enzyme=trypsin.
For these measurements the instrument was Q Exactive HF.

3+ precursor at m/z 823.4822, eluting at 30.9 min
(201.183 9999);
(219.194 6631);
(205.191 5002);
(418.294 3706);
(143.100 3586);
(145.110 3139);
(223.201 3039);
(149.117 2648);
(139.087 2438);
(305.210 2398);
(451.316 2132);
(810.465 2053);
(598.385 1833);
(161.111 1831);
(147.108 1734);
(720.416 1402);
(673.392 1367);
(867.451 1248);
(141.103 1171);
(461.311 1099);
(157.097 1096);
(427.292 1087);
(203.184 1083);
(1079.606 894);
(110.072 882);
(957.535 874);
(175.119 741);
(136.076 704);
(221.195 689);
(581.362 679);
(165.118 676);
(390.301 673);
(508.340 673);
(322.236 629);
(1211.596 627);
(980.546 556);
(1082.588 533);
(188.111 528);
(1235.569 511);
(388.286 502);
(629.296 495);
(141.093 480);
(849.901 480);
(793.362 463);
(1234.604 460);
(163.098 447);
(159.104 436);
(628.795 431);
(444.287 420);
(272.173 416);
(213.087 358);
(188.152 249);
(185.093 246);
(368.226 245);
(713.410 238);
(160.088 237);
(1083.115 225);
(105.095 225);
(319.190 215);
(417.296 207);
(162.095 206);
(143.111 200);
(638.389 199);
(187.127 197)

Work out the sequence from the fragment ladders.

Neutral mass 2467.425 Da (precursor m/z 823.4822, 3+).

From the C-terminus, the y series, with water plus one proton (19.018) as its origin:
y1 451.316: +432.298 = K(+304.21)
y2 598.385: +147.069 = F
y3 713.410: +115.025 = D
y4 810.465: +97.055 = P
y5 957.535: +147.070 = F
Taking the last y ion from MH+ leaves 1510.90 = residues not identified by this step

b ions read from the N-terminal end; the starting point is a proton (1.007):
b1 418.294: +417.287 = L/I with the terminal +304.21
b2 581.362: +163.068 = Y
b3 638.389: +57.027 = G
b 867.451: +229.062 = maybe D + N; order not shown
b 980.546: +113.095 = L/I
b 1079.606: +99.060 = V

Between the cleavages of b 1079.606 and y 957.535, by the precursor mass: 432.30 = K(+304.21)

So far the sequence reads [iTRAQ8plex]-LYG(229.062 Da)LVK[iTRAQ8plex]FPDFK[iTRAQ8plex], with masses in place of the unread parts. Each L may be isoleucine.

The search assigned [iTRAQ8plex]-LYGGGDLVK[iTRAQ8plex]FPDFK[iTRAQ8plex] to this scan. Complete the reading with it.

GGD weighs 229.070, for the gap of 229.062.
Its calculated mass is 2467.424 Da, and the precursor gives 2467.425.

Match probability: 99%
Annotation: {"imm(Y)": 136.076, "cleaved tag": 305.210, "a1": 390.301, "b1": 418.294, "y1": 451.316, "b2": 581.362, "y2": 598.385, "b3": 638.389, "y3": 713.410, "y4": 810.465, "b6": 867.451, "y5": 957.535, "b7": 980.546, "b8": 1079.606}